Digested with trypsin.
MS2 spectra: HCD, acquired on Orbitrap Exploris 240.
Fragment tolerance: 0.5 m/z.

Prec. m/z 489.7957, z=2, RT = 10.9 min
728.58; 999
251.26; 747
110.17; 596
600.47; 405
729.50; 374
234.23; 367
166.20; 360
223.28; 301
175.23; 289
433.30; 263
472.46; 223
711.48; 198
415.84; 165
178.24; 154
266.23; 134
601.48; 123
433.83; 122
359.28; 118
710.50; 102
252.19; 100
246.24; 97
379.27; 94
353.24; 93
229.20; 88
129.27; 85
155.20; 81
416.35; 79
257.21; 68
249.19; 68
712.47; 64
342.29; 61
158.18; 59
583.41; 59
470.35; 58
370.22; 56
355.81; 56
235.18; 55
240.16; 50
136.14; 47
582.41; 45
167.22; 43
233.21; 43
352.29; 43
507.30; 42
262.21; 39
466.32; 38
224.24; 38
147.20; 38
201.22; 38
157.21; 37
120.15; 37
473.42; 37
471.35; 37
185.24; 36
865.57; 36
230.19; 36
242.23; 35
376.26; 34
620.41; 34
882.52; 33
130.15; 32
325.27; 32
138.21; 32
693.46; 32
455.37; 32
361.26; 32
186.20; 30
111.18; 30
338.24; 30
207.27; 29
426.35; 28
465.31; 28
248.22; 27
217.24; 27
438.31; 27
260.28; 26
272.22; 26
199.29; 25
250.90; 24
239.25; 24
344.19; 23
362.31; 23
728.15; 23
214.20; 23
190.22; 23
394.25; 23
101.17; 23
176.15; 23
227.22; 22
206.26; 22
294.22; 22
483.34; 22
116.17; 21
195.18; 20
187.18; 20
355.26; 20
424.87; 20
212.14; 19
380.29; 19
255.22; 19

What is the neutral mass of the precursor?
With 1.00728 as the proton mass, (m/z − 1.00728) × 2 = 977.577 Da.

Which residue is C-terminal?
Arginine (R)

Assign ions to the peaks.
175.23 [y1], 246.24 [y2], 359.28 [y3], 416.35 [y4], 728.58 [y7], 865.57 [y8], 433.30 [y8(2+)], 251.26 [b2], 620.41 [b6], 157.21 [y1-H2O], 158.18 [y1-NH3], 229.20 [y2-NH3], 342.29 [y3-NH3], 710.50 [y7-H2O], 711.48 [y7-NH3], 233.21 [b2-H2O], 223.28 [a2], 110.17 [immonium H], 712.47 [y7-NH3 iso1], 729.50 [y7 iso1]

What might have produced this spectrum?
LHLAQGLAR (confident, 99%)

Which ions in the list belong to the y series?
y1, y2, y3, y4, y7 and y8.

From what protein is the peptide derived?
Exportin-2 (411865, A0A7M7R5K2), residues 926 to 934.